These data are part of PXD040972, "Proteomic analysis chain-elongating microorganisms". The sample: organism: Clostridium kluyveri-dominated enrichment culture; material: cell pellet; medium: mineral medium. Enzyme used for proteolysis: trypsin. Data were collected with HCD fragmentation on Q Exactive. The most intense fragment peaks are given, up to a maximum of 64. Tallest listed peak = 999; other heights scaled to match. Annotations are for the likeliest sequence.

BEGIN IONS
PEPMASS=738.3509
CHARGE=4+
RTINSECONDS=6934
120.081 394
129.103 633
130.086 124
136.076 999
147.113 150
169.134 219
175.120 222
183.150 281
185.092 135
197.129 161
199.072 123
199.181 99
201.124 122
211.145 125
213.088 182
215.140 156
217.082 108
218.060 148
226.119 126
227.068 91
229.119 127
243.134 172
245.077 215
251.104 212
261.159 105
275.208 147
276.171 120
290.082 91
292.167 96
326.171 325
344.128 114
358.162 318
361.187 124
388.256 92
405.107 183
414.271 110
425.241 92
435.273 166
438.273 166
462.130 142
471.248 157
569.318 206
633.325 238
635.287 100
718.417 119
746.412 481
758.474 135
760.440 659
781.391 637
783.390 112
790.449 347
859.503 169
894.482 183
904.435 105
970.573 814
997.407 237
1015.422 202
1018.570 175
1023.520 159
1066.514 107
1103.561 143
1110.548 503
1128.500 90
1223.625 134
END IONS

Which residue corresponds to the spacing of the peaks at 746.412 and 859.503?
gap=113.091; residue=leucine or isoleucine (L/I); residue mass=113.084

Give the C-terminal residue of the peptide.
Residue: lysine (K).

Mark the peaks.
{"y1": 147.113, "y2": 275.208, "y3": 438.273, "y4": 569.318, "y6": 781.391, "y7": 894.482, "y8": 1023.520, "y9": 1110.548, "y10": 1223.625, "b2": 276.171, "b5": 633.325, "b6": 746.412, "b7": 859.503, "b9": 1103.561, "y1-H2O": 129.103, "y1-NH3": 130.086, "a6": 718.417, "LPD internal": 326.171, "PDM internal": 344.128, "LDE internal": 358.162, "C[+57.0215]ED internal": 405.107, "GC[+57.0215]ED internal": 462.130, "LDEI internal": 471.248, "PDMYK internal": 635.287, "immonium F": 120.081, "immonium Y": 136.076}

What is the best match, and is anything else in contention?
FKLDEILEDYGC[+57.0215]EDISELPDMYKK
Assignment confidence: 99%